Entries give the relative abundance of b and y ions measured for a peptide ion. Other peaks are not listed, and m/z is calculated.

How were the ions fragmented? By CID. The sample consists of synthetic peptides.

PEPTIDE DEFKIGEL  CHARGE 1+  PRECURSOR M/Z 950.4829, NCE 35
{392.145, 20} "b3"
{431.250, 3} "y4"
{520.240, 26} "b4"
{559.345, 20} "y5"
{633.324, 100} "b5"
{690.346, 21} "b6"
{706.413, 49} "y6"
{819.388, 62} "b7"
{835.456, 22} "y7"

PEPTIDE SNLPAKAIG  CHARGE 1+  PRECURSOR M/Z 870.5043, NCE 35
{315.166, 1} "b3"
{388.255, 3} "y4"
{412.219, 2} "b4"
{483.256, 5} "b5"
{556.345, 28} "y6"
{611.351, 7} "b6"
{669.429, 6} "y7"
{682.388, 54} "b7"
{795.472, 100} "b8"

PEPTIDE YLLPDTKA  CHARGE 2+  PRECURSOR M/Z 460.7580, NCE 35
{277.155, 82} "b2"
{319.198, 14} "y3"
{322.684, 9} "y6++"
{379.226, 2} "y7++"
{390.239, 52} "b3"
{416.234, 11} "b7++"
{434.225, 2} "y4"
{531.277, 100} "y5"
{602.318, 7} "b5"
{644.361, 97} "y6"
{703.366, 2} "b6"
{757.445, 3} "y7"
{831.461, 2} "b7"

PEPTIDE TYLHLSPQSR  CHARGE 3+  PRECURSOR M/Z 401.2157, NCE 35
{244.135, 19} "y4++"
{262.151, 3} "y2"
{265.118, 19} "b2"
{287.651, 2} "y5++"
{314.676, 2} "b5++"
{344.193, 8} "y6++"
{358.192, 14} "b6++"
{390.210, 4} "y3"
{412.722, 5} "y7++"
{469.264, 100} "y8++"
{487.262, 24} "y4"
{515.261, 3} "b4"
{550.796, 13} "y9++"
{574.294, 5} "y5"
{687.378, 6} "y6"
{715.377, 4} "b6"

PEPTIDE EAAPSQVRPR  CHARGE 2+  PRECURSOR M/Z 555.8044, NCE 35
{175.119, 2} "y1"
{201.087, 3} "b2"
{272.124, 16} "b3"
{328.204, 1} "y5++"
{371.720, 2} "y6++"
{420.222, 51} "b8++"
{428.273, 4} "y3"
{456.209, 28} "b5"
{491.283, 100} "y9++"
{527.341, 4} "y4"
{655.400, 2} "y5"
{683.336, 3} "b7"
{742.432, 3} "y6"
{839.485, 25} "y7"
{910.522, 1} "y8"
{936.490, 3} "b9"

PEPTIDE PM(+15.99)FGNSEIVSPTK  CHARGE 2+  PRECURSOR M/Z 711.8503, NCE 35
{245.095, 23} "b2"
{248.160, 4} "y2"
{322.703, 1} "y6++"
{345.213, 30} "y3"
{387.224, 2} "y7++"
{392.164, 7} "b3"
{432.245, 61} "y4"
{449.185, 5} "b4"
{487.761, 2} "y9++"
{516.272, 2} "y10++"
{531.314, 21} "y5"
{563.228, 12} "b5"
{589.806, 5} "y11++"
{644.398, 18} "y6"
{650.260, 7} "b6"
{663.324, 20} "y12++"
{773.440, 12} "y7"
{779.303, 8} "b7"
{860.472, 19} "y8"
{892.387, 11} "b8"
{974.515, 26} "y9"
{991.455, 28} "b9"
{1031.537, 41} "y10"
{1078.487, 13} "b10"
{1178.605, 100} "y11"
{1276.588, 4} "b12"
{1325.641, 4} "y12"

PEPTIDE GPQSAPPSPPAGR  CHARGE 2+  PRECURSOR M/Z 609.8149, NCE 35
{283.140, 1} "b3"
{389.714, 3} "y8++"
{441.209, 25} "b5"
{497.283, 5} "y5"
{681.368, 3} "y7"
{722.347, 3} "b8"
{778.421, 100} "y8"
{849.458, 3} "y9"
{936.490, 3} "y10"

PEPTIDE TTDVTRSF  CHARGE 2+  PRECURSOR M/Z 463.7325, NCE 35
{166.086, 9} "y1"
{203.103, 32} "b2"
{253.118, 11} "y2"
{318.130, 13} "b3"
{362.685, 2} "y6++"
{381.193, 9} "b7++"
{409.219, 10} "y3"
{413.209, 3} "y7++"
{417.198, 20} "b4"
{510.267, 42} "y4"
{518.246, 3} "b5"
{609.336, 21} "y5"
{674.347, 12} "b6"
{724.362, 100} "y6"
{761.379, 15} "b7"
{825.410, 2} "y7"

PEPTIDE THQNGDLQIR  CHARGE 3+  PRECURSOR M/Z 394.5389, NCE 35
{175.119, 24} "y1"
{208.634, 9} "y3++"
{239.114, 5} "b2"
{241.111, 2} "b4++"
{265.176, 29} "y4++"
{269.622, 14} "b5++"
{288.203, 91} "y2"
{322.690, 14} "y5++"
{327.136, 94} "b6++"
{351.201, 14} "y6++"
{367.172, 15} "b3"
{383.678, 91} "b7++"
{408.222, 3} "y7++"
{416.262, 100} "y3"
{447.707, 33} "b8++"
{472.251, 6} "y8++"
{481.215, 9} "b4"
{504.249, 15} "b9++"
{529.346, 55} "y4"
{538.237, 6} "b5"
{644.373, 9} "y5"
{653.264, 26} "b6"
{766.348, 5} "b7"

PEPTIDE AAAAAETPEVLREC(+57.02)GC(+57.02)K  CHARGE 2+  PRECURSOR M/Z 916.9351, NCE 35
{285.156, 3} "b4"
{307.143, 1} "y2"
{356.193, 3} "b5"
{364.165, 2} "y3"
{485.235, 5} "b6"
{524.196, 7} "y4"
{586.283, 6} "b7"
{624.297, 6} "y10++"
{653.238, 5} "y5"
{655.341, 7} "b13++"
{674.821, 18} "y11++"
{739.342, 10} "y12++"
{774.861, 8} "y13++"
{809.339, 16} "y6"
{810.379, 22} "y14++"
{812.378, 2} "b9"
{843.882, 2} "b16++"
{845.898, 22} "y15++"
{881.417, 6} "y16++"
{922.423, 4} "y7"
{1021.492, 12} "y8"
{1024.531, 3} "b11"
{1150.534, 4} "y9"
{1180.632, 6} "b12"
{1247.587, 100} "y10"
{1309.675, 10} "b13"
{1348.635, 32} "y11"
{1469.705, 4} "b14"
{1477.677, 12} "y12"
{1526.727, 2} "b15"
{1548.714, 9} "y13"
{1619.752, 2} "y14"
{1686.757, 2} "b16"

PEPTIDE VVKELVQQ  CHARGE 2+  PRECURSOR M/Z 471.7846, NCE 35
{147.076, 30} "y1"
{199.144, 20} "b2"
{275.135, 22} "y2"
{327.239, 5} "b3"
{372.716, 100} "y6++"
{374.203, 35} "y3"
{398.750, 8} "b7++"
{422.250, 8} "y7++"
{456.282, 2} "b4"
{569.366, 32} "b5"
{616.330, 22} "y5"
{668.434, 43} "b6"
{744.425, 98} "y6"
{796.493, 38} "b7"
{843.493, 2} "y7"

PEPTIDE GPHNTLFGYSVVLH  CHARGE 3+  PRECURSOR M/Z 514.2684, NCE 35
{156.077, 3} "y1"
{234.152, 1} "y4++"
{269.161, 6} "y2"
{277.668, 5} "y5++"
{310.661, 19} "b6++"
{359.200, 20} "y6++"
{368.229, 28} "y3"
{384.195, 34} "b7++"
{387.711, 9} "y7++"
{406.183, 2} "b4"
{412.706, 16} "b8++"
{461.245, 76} "y8++"
{467.298, 34} "y4"
{494.238, 100} "b9++"
{507.231, 2} "b5"
{537.754, 15} "b10++"
{554.330, 83} "y5"
{568.311, 1} "y10++"
{587.288, 8} "b11++"
{620.315, 37} "b6"
{625.332, 2} "y11++"
{636.822, 10} "b12++"
{693.862, 5} "y12++"
{717.393, 24} "y6"
{767.383, 25} "b7"
{774.414, 52} "y7"
{824.405, 12} "b8"
{921.483, 23} "y8"
{987.468, 4} "b9"

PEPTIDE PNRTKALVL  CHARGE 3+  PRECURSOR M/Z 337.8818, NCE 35
{132.102, 12} "y1"
{322.721, 31} "y6++"
{391.238, 5} "b7++"
{440.772, 100} "b8++"
{457.793, 2} "y8++"